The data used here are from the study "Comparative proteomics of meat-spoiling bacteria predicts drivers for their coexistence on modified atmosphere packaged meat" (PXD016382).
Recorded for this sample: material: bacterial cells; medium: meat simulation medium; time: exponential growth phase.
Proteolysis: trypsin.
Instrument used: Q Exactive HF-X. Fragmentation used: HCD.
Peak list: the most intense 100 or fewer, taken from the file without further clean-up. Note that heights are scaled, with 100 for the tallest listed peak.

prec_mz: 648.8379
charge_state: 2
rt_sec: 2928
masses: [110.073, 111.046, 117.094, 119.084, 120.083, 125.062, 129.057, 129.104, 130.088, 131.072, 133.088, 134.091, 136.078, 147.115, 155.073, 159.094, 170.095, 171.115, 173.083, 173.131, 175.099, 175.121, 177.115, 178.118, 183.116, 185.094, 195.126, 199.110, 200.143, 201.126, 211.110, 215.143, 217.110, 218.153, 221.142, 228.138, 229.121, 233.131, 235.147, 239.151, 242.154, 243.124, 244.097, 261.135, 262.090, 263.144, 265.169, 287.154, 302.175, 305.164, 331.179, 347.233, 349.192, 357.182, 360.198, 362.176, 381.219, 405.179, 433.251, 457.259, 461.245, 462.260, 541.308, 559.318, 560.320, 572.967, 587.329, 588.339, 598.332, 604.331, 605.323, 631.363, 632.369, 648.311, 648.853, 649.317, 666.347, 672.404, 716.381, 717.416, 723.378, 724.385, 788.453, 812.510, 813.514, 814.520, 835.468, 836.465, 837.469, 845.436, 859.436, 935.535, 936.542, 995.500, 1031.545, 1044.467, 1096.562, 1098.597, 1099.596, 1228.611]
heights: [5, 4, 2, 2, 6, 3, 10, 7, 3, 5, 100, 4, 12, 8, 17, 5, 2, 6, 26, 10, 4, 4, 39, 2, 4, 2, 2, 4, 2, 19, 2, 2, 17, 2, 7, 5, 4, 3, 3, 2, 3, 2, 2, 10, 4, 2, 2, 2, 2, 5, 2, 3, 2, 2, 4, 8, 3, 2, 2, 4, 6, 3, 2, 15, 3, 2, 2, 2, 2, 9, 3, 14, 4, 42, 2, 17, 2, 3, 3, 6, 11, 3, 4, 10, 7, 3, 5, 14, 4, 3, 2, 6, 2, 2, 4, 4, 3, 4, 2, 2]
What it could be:
- SLTC[+57.0215]YLPN[+0.9840]SIK (secure)
PTMs: carbamidomethylation on C4 and deamidation on N8
Elemental formula: C57H93N13O19S
Matched intensity: 16%
Bond coverage: 9 of 10
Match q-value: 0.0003
Source protein: Potassium-dependent GTPase involved in ribosome 30S assembly (yqeH, A0A1D2KYZ3)
Location: 275-285
Matched peaks:
y1+ 147.115
y3+ 347.233
y4+ 462.260
y5+ 559.318
y6+ 672.404
y7+ 835.468
y8+ 995.500
y10++ 605.323
b2+ 201.126
b3+ 302.175
y1-H2O+ 129.104
y1-NH3+ 130.088
y5-H2O+ 541.308
b2-H2O+ 183.116
a2+ 173.131
Imm-Y 136.078
y5+ 13C 560.320